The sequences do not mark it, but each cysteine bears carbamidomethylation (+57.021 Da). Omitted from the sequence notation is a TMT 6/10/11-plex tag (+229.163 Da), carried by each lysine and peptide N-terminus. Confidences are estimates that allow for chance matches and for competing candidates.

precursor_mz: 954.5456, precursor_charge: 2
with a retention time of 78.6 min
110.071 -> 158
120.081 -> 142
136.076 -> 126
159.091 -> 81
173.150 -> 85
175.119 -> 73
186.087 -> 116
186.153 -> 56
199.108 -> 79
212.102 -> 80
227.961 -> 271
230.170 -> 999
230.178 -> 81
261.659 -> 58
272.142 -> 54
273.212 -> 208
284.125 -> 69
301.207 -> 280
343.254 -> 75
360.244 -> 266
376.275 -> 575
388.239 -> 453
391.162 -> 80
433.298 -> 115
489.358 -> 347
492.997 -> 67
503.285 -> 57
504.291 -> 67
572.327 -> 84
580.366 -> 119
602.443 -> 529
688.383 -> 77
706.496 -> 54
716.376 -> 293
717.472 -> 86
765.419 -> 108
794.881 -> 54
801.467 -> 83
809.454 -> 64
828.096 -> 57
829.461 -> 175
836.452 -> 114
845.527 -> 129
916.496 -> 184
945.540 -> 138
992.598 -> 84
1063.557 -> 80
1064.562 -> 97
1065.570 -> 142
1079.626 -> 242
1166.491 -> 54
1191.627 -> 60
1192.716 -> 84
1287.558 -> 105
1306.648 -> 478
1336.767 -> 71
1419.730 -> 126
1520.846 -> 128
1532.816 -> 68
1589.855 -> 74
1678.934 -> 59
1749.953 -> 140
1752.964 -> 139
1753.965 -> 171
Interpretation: ASPSGSISFQDLIK
Confidence in the match: confident, 99%
Modified residues: only the fixed ones
Formula: C80[13C]8H144N18[15N]2O26
Calculated mass: 1907.0770 Da
Backbone bonds with an ion: 11 of 13
Neutral mass: 1907.077 Da
Residues the ladder does not order: P3-S4, G5-S6
Interpreted peaks: 376.275 [y1] | 489.358 [y2] | 602.443 [y3] | 717.472 [y4] | 845.527 [y5] | 992.598 [y6] | 1079.626 [y7] | 1192.716 [y8] | 1336.767 [y10] | 1520.846 [y12] | 301.207 [b1] | 388.239 [b2] | 572.327 [b4] | 716.376 [b6] | 829.461 [b7] | 916.496 [b8] | 1063.557 [b9] | 1191.627 [b10] | 1306.648 [b11] | 1419.730 [b12] | 1532.816 [b13] | 273.212 [a1] | 360.244 [a2] | 688.383 [a6] | 801.467 [a7] | 945.540 [parent-H2O^2+] | 391.162 [internal FQD] | 120.081 [imm. F] | 230.170 [intact tag] | 1064.562 [b9 iso1]

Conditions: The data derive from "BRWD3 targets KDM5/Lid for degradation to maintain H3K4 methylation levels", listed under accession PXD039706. Sampled organism(s): Drosophila melanogaster. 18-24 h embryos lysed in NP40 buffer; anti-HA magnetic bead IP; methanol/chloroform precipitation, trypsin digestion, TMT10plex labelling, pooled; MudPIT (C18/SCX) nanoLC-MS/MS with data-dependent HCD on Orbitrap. The sample: material: embryos; time: 18-24 h after egg laying; extract: anti-HA immunoprecipitation; mixed conditions: BRWD3-HA IP and Oregon-R control IP, 3 replicates each. Proteins were digested with trypsin. How were the spectra acquired? On Orbitrap Fusion, using HCD.